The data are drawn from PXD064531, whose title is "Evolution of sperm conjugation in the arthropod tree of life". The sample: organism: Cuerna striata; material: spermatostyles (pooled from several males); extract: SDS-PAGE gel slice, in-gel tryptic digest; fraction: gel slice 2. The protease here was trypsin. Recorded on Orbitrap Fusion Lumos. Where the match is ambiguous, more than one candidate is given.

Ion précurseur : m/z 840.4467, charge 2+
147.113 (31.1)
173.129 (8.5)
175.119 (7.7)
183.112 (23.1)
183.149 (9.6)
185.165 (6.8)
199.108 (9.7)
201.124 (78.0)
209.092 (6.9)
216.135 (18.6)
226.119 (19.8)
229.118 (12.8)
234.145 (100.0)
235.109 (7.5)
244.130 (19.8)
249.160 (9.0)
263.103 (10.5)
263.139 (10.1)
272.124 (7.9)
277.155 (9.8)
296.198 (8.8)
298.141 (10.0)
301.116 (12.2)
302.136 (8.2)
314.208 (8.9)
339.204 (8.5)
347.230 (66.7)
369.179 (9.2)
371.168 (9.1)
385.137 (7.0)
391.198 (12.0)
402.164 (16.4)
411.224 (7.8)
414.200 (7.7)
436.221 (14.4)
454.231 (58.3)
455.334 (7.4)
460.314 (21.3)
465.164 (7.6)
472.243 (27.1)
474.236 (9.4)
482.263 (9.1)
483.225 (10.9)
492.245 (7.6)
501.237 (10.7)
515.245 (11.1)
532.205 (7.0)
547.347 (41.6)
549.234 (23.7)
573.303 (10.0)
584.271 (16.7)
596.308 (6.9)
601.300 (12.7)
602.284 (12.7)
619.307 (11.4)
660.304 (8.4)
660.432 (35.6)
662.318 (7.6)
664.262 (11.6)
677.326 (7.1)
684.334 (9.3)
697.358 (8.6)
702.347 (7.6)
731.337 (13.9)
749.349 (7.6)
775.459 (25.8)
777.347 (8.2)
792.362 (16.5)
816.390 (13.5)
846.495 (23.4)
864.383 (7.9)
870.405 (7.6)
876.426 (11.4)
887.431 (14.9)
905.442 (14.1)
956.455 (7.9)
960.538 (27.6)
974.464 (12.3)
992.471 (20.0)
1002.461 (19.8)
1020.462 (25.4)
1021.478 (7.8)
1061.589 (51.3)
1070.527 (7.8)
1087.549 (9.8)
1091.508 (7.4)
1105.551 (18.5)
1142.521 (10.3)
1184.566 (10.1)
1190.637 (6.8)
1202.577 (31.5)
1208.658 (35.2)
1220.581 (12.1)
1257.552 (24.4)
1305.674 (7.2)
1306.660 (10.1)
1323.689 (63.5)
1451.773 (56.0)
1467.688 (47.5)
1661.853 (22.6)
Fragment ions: [(147.113, "y1"), (234.145, "y2"), (347.230, "y3"), (460.314, "y4"), (547.347, "y5"), (660.432, "y6"), (775.459, "y7"), (846.495, "y8"), (960.538, "y9"), (1061.589, "y10"), (1208.658, "y11"), (1323.689, "y12"), (1451.773, "y13"), (229.118, "b2"), (472.243, "b4"), (619.307, "b5"), (905.442, "b8"), (1020.462, "b9"), (1220.581, "b11"), (216.135, "y2-H2O"), (1190.637, "y11-H2O"), (1305.674, "y12-H2O"), (1306.660, "y12-NH3"), (339.204, "b3-H2O"), (454.231, "b4-H2O"), (601.300, "b5-H2O"), (602.284, "b5-NH3"), (702.347, "b6-H2O"), (816.390, "b7-H2O"), (887.431, "b8-H2O"), (1002.461, "b9-H2O"), (1202.577, "b11-H2O"), (201.124, "a2"), (992.471, "a9"), (235.109, "int DF-CO"), (244.130, "int KD"), (263.103, "int DF"), (296.198, "int LSI-H2O"), (301.116, "int NAD"), (314.208, "int LSI"), (391.198, "int KDF"), (402.164, "int TNAD"), (414.200, "int NADL"), (492.245, "int KDFT")]
Top hit: EVKDFTNADLSILSK (0.99)
Calculated mass: 1678.8778 Da | Precursor mass error: +0.6 ppm | Matched intensity: 64% | Bond coverage: 13 of 14 | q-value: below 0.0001 | Neutral mass: 1678.879 Da